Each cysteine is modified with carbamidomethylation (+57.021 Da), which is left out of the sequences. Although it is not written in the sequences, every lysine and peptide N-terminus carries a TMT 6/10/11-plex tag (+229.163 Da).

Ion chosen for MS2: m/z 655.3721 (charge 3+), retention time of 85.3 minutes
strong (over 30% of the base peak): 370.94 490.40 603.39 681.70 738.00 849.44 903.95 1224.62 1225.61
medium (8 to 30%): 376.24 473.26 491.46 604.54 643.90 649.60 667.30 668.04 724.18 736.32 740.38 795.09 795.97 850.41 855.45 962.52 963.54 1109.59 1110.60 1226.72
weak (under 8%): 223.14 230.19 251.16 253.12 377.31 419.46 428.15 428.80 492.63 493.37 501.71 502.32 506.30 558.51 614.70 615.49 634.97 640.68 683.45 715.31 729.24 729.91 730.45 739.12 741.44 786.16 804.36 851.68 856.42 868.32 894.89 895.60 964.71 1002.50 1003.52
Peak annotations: y(4) 2+ 370.94 | y(1) 376.24 | y(2)-NH3 or b(6)-H2O 2+ 473.26 | y(2) 490.40 | y(2) isotope 491.46 | y(6) 2+ 501.71 | b(2) 506.30 | y(7) 2+ 558.51 | y(3) 603.39 | p-H2O 3+ 649.60 | b(9) 2+ 681.70 | y(10) 2+ 729.91 | b(4) 736.32 | b(10) 2+ 738.00 | y(4) 740.38 | y(4) isotope 741.44 | b(11) 2+ 795.09 | b(5) 849.44 | b(5) isotope 850.41 | y(5) 855.45 | y(5) isotope 856.42 | b(6) 962.52 | y(6) 1002.50 | y(6) isotope 1003.52 | b(7) 1109.59 | b(8) 1224.62
First choice: FETEIIFDHINK, 0.99
Elemental formula: C86[13C]8H144N18[15N]2O25
Calculated monoisotopic mass: 1963.0821 Da
Bonds covered: 9 of 11
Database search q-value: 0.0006
From protein: Thioredoxin reductase (trxB, P0A9P5)
Residues: 76-87
Protein's organism: Escherichia coli
Precursor neutral mass: 1963.094 Da
Order not fixed by the main ion series: F1-E2, T3-E4

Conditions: The sample was taken from Escherichia coli. Experimental condition: strain: DH5-alpha; material: cell lysate digest; medium: LB broth. For digestion, trypsin was used. The instrument in this experiment was Orbitrap Fusion; ions were fragmented by CID. Fragment tolerance: 0.5 m/z.